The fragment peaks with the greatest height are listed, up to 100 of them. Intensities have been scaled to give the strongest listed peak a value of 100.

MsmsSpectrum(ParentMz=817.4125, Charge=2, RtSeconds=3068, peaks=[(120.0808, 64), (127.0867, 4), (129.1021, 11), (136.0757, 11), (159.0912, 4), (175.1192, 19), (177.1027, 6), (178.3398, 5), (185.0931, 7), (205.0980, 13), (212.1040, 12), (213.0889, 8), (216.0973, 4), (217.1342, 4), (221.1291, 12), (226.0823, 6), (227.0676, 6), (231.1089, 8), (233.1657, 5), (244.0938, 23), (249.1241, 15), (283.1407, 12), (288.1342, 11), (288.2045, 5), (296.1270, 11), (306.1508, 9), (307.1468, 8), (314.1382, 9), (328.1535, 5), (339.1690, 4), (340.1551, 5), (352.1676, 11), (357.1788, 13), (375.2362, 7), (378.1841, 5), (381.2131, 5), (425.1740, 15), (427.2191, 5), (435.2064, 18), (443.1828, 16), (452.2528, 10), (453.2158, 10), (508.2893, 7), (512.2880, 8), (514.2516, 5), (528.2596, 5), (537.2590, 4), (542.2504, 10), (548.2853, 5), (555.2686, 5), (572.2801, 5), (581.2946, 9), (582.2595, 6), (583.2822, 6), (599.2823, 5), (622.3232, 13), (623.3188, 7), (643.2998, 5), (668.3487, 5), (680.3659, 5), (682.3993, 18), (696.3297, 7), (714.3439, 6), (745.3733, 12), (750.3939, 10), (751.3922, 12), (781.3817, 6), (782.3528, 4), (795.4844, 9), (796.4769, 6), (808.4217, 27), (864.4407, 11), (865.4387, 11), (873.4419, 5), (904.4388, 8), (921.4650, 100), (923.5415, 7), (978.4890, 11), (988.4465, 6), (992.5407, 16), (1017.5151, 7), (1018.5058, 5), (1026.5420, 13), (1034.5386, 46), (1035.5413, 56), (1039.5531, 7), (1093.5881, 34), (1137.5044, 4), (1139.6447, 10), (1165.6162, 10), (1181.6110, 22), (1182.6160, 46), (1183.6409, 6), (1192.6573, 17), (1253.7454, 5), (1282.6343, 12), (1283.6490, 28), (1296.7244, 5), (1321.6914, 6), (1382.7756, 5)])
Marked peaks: y_1 (175.12), y_2 (288.20), y_4 (508.29), y_6 (750.39), y_7 (864.44), y_8 (921.47), y_9 (1034.54), y_10 (1181.61), b_2 (205.10), b_3 (352.17), b_4 (453.22), y_8-NH3 (904.44), y_9-NH3 (1017.52), b_4-H2O (435.21), a_2 (177.10), immonium F (120.08), immonium Y (136.08), y_7 iso1 (865.44), y_9 iso1 (1035.54)
Best hit: FGFTFLGNQNGYIR
Probability: 0.99
Formula: C77H108N20O20
Theoretical neutral mass: 1632.8049 Da
Intensity explained: 36%
Cleavages seen: 10 of 13
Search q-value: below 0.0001
Protein's organism: Mus musculus
Observed mass: 1632.810 Da
Order not fixed by the main ion series: F1-G2, Q9-N10, G11-Y12
Apparently also in the isolation window: DPTEVTAIGAVEASFK, 2+, precursor 817.92. Ions: b_2 (213.09), b_3 (314.14), y_3 (381.21), y_4 (452.25), b_5 (542.25), y_5 (581.29), b_6 (643.30), y_6 (680.37), y_8 (808.42), y_10 (992.54), y_11 (1093.59), y_12 (1192.66)

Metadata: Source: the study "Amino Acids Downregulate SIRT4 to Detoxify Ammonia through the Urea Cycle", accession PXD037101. The sample under study is from Mus musculus. Experimental condition: material: liver; extract: carbamyl-lysine peptide immunoenrichment. Enzyme used for proteolysis: trypsin. MS instrument: Orbitrap Fusion Lumos | fragmentation: HCD.